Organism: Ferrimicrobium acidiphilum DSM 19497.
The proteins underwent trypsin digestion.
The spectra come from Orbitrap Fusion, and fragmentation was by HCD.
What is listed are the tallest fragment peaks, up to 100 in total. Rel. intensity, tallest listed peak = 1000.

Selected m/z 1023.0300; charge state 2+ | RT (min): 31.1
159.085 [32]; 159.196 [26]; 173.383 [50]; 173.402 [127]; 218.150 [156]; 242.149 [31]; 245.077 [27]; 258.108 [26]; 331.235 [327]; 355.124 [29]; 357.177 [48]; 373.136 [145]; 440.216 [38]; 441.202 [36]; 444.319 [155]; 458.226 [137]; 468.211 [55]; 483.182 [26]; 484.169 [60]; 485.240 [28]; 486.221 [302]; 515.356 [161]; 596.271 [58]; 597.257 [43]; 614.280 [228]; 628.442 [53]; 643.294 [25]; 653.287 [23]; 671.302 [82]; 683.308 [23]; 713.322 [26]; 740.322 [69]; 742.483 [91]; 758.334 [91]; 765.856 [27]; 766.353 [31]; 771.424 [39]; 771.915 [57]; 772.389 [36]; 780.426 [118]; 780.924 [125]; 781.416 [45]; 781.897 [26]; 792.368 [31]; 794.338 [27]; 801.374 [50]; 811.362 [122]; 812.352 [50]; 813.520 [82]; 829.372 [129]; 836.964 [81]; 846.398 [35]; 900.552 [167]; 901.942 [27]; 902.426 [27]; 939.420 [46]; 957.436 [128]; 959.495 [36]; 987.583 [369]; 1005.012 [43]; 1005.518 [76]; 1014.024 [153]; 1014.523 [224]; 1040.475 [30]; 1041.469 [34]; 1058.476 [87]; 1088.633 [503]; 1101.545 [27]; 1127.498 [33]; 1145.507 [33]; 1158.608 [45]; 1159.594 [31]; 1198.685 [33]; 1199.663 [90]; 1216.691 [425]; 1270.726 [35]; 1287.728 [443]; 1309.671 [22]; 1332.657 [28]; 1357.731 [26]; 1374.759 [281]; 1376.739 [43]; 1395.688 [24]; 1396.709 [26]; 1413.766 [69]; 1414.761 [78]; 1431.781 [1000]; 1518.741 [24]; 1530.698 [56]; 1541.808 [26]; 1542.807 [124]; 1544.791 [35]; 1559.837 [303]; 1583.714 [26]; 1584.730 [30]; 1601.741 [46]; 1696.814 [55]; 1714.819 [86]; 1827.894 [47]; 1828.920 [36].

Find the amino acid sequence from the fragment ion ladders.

Charge 2+ and m/z 1023.0300 put the neutral mass of the precursor at 2044.045 Da.

y ions, from the C-terminus, starting at water plus a proton (19.018):
y2 218.150: +199.132 = a gap, perhaps A + K
y3 331.235: +113.085 = L/I
y4 444.319: +113.084 = L/I
y5 515.356: +71.037 = A
y6 628.442: +113.086 = L/I
y7 742.483: +114.041 = N
y8 813.520: +71.037 = A
y9 900.552: +87.032 = S
y10 987.583: +87.031 = S
y11 1088.633: +101.050 = T
y12 1216.691: +128.058 = Q
y13 1287.728: +71.037 = A
y14 1374.759: +87.031 = S
y15 1431.781: +57.022 = G
y16 1559.837: +128.056 = Q
Intact peptide (MH+) less the final y ion: 485.22 = unidentified residues

b ladder (N-terminus first), start = proton (1.007):
b(n) 258.108: +257.101 = a gap, perhaps A + W, or C(+57.02) + P, or E + Q
b(n) 373.136: +115.028 = D
b(n) 486.221: +113.085 = L/I
b(n) 614.280: +128.059 = Q
b(n) 671.302: +57.022 = G
b(n) 758.334: +87.032 = S
b(n) 829.372: +71.038 = A
b(n) 957.436: +128.064 = Q
b(n) 1058.476: +101.040 = T
b(n) 1145.507: +87.031 = S
b(n) 1530.698: +385.191 = unidentified residues
b(n) 1601.741: +71.043 = A
b(n) 1714.819: +113.078 = L/I
From the end of the b ladder to the whole peptide (MH+, less water): 312.22 = unidentified residues

Reading, N- to C-terminus: {257.101}DLQGSAQTSSANLALL{199.132} (unresolved stretches are given as masses). L = Leu or Ile.

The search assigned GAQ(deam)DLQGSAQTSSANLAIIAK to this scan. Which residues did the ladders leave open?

Gap 257.101 -> GAQ(deam) (257.101)
Gap 199.132 -> AK (199.132)
Peptide mass: 2044.044 Da (calculated).

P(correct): 0.95
Peak labels: 218.150 is y2 | 242.149 is int(LQ) | 245.077 is int(Q(deam)D) | 258.108 is b3 | 331.235 is y3 | 355.124 is b4-H2O | 357.177 is int(DLQ) | 373.136 is b4 | 444.319 is y4 | 458.226 is a5 | 468.211 is b5-H2O | 486.221 is b5 | 515.356 is y5 | 596.271 is b6-H2O | 597.257 is b6-NH3 | 614.280 is b6 | 628.442 is y6 | 653.287 is b7-H2O | 671.302 is b7 | 740.322 is b8-H2O | 742.483 is y7 | 758.334 is b8 | 771.424 is y16-H2O^2+ | 771.915 is y16-NH3^2+ | 780.426 is y16^2+ | 780.924 is y16^2+ isotope | 801.374 is a9 | 811.362 is b9-H2O | 813.520 is y8 | 829.372 is b9 | 836.964 is y17^2+ | 900.552 is y9 | 939.420 is b10-H2O | 957.436 is b10 | 987.583 is y10 | 1014.024 is prec-H2O^2+ | 1014.523 is prec-NH3^2+ | 1058.476 is b11 | 1088.633 is y11 | 1127.498 is b12-H2O | 1145.507 is b12 | 1198.685 is y12-H2O | 1199.663 is y12-NH3 | 1216.691 is y12 | 1287.728 is y13 | 1357.731 is y14-NH3 | 1374.759 is y14 | 1413.766 is y15-H2O | 1414.761 is y15-NH3 | 1431.781 is y15 | 1530.698 is b16 | 1542.807 is y16-NH3 | 1559.837 is y16 | 1601.741 is b17 | 1696.814 is b18-H2O | 1714.819 is b18